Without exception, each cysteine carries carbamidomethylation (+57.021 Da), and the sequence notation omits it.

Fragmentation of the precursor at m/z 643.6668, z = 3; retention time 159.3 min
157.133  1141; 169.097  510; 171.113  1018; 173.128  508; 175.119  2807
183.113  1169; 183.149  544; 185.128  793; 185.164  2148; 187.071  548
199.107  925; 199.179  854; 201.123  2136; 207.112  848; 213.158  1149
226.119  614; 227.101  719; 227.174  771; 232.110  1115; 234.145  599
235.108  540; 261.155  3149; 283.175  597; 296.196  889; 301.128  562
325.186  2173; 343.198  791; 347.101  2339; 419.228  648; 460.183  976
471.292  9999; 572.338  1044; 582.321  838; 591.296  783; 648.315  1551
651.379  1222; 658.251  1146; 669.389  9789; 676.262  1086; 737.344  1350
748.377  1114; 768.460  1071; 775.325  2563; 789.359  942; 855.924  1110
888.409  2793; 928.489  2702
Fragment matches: AL-CO internal (157.133), b2-H2O (169.097), PT-CO internal (171.113), AL internal (185.128), DA internal (187.071), PT internal (199.107), LI-CO internal (199.179), LI internal (227.174), y2 (261.155), PLN internal (325.186), CDA internal (347.101), CDAL internal (460.183), y4 (471.292), y5 (572.338), y6-H2O (651.379), y6 (669.389), y7 (768.460), b7 (775.325), b8 (888.409), y8 (928.489)
Likeliest peptide: VSECDALILCVPTPLNK
Estimated probability: 0.99
Mods: only the fixed ones
Error: +2.0 ppm
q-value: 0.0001
Protein's organism: Pseudomonas aeruginosa
Neutral mass: 1927.979 Da

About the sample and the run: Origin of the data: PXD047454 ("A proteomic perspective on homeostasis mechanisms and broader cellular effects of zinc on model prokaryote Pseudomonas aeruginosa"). The analysed material came from Pseudomonas aeruginosa PAO1. Conditions of this sample: material: cells; medium: M9 minimal medium; time: 16 h (mid-log phase). Enzyme: trypsin. What were the spectra measured on? Q Exactive.